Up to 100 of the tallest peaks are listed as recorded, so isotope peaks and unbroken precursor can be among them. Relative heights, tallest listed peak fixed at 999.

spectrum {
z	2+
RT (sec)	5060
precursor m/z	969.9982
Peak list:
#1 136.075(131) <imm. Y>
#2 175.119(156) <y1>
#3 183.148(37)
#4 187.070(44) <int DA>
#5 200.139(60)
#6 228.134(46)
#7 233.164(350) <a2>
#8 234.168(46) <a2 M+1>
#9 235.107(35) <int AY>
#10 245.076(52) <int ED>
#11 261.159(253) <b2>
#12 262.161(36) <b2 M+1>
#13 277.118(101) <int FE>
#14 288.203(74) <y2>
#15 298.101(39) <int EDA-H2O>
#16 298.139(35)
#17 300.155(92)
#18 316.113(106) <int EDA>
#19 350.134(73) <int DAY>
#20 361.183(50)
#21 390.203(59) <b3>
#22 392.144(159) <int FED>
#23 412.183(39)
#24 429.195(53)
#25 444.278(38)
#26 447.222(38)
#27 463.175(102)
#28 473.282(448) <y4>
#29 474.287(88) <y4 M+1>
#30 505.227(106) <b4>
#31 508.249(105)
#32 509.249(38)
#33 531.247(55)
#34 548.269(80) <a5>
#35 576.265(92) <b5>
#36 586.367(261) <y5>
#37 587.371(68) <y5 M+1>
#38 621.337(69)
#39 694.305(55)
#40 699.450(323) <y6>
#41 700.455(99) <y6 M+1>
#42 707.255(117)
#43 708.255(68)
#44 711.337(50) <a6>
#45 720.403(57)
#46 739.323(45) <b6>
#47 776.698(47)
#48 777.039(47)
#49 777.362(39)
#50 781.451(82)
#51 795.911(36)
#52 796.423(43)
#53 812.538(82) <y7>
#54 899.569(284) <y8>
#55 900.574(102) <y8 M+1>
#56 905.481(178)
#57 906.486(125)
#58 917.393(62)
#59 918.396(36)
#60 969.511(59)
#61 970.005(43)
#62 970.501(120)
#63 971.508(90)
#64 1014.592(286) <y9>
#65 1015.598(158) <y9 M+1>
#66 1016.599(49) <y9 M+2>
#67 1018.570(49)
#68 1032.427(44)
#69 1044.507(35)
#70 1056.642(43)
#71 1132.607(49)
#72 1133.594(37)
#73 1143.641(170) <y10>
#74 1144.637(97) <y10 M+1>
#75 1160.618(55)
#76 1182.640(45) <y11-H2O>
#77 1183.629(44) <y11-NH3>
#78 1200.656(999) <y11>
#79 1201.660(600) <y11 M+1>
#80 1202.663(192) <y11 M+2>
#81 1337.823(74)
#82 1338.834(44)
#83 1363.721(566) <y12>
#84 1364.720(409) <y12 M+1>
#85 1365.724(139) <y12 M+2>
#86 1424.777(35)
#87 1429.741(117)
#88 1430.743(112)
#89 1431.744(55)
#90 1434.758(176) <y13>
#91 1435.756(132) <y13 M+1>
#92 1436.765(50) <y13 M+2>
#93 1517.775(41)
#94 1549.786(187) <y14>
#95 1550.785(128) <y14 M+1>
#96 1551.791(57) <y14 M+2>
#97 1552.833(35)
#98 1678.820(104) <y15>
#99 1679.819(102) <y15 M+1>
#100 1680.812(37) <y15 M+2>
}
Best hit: LFEDAYGEDSILLGQLR - confident
Mods: none; Formula: C87H135N21O29; Calculated mass: 1937.9735 Da; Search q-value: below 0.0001; Stretches of unproven order: L1-F2, G14-Q15

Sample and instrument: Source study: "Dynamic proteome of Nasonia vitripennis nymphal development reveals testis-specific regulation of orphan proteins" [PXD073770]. The biological source of the sample is Nasonia vitripennis. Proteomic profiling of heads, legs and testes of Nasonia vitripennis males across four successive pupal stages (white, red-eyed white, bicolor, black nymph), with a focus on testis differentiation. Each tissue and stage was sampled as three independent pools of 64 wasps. The proteins had been digested by trypsin. Tandem mass spectra were obtained on Q Exactive HF.